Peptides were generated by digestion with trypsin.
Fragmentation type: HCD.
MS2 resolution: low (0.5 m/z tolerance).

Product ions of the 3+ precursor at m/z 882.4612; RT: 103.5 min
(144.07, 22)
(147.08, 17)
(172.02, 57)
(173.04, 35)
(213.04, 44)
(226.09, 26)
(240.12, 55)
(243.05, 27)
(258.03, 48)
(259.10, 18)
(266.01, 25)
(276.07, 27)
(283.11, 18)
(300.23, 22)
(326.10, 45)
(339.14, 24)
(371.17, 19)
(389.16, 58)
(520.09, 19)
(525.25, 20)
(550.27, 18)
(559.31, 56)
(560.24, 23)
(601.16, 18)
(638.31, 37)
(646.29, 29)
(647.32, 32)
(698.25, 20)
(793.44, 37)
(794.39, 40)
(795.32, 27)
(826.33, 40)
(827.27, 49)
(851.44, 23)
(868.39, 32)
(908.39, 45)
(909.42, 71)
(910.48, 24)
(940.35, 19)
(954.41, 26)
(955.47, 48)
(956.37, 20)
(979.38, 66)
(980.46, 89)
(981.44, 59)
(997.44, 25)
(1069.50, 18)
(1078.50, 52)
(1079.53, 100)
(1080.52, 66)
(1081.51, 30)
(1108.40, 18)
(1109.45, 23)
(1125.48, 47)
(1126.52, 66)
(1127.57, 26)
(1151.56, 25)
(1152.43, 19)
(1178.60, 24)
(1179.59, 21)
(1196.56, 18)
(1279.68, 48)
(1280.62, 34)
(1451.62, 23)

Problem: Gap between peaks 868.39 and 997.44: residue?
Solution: Observed difference: 129.05. Matching residue: glutamate (E). Residue mass: 129.04.

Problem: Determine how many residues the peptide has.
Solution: The peptide has 23 residues.

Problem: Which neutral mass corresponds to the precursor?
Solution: 2644.362 Da, where the mass equals 3 times (m/z − 1.00728).

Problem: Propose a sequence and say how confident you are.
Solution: (+43.01)-QKPQITEEQLETVVADFSGLLEK (0.90)

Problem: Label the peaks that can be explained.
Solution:
m/z 979.38: y9
m/z 389.16: y3
m/z 172.02: b1
m/z 559.31: y5
m/z 1078.50: y10
m/z 1125.48: b9
m/z 908.39: y8
m/z 638.31: b5
m/z 793.44: y7
m/z 868.39: b7
m/z 646.29: y6
m/z 276.07: y2
m/z 954.41: y17++
m/z 997.44: b8
m/z 560.24: y5 13C
m/z 851.44: b7-NH3
m/z 1451.62: b12-NH3
m/z 300.23: b2
m/z 144.07: a1
m/z 525.25: b4
m/z 371.17: y3-H2O
m/z 1108.40: b9-NH3
m/z 283.11: b2-NH3
m/z 147.08: y1

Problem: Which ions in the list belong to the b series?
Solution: b1, b2, b4, b5, b7, b8 and b9.

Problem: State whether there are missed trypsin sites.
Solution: Zero.

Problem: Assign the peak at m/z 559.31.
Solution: m/z 559.31, ion y5, the last 5 residues (GLLEK), charge 1+.

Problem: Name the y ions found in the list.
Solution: y1, y2, y3, y5, y6, y7, y8, y9, y10 and y17.